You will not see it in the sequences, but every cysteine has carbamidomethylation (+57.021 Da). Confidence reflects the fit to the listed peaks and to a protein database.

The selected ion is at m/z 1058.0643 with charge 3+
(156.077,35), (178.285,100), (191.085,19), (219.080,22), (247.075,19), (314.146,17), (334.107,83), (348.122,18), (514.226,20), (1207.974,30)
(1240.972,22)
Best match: SMDMTQPEGEHSAHEGMEGM[Oxidation]DMSHAESAH - 20%; alternatively SMDMTQPEGEHSAHEGMEGMDM[Oxidation]SHAESAH - 20%; alternatively SMDMTQPEGEHSAHEGM[Oxidation]EGMDMSHAESAH - 20%; alternatively SMDM[Oxidation]TQPEGEHSAHEGMEGMDMSHAESAH - 5%
Too few site-determining ions to place the modification firmly.
Annotation, assuming the first:
156.077 → y1
314.146 → y3
514.226 → y5
219.080 → b2
334.107 → b3
191.085 → a2
247.075 → internal-MD
348.122 → internal-DMT

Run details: The sample comes from Escherichia coli. The study develops and validates false-discovery-rate estimation for protein-protein interactions identified by crosslinking mass spectrometry in E. coli. In this dataset, complexes affinity-purified from E. coli K12 strains with endogenously SPA-tagged RpoB, NusG or YacL were crosslinked with the photoactivatable crosslinker sulfo-SDA. Crosslinked peptides were separated by size exclusion and acquired per fraction in duplicate injections to map the binding site of YacL on RNA polymerase. Sample conditions: run type: fraction series; strain: K12; material: affinity pull-down eluate from cell lysate; genotype: SPA-tagged yacL; treatment: anti-FLAG pull-down, bait YacL; extract: sulfo-SDA crosslinked tryptic peptides, peptide size exclusion fraction; fraction: SEC fraction 07. Proteins were subjected to digestion with trypsin. The instrument in this experiment was Orbitrap Fusion Lumos.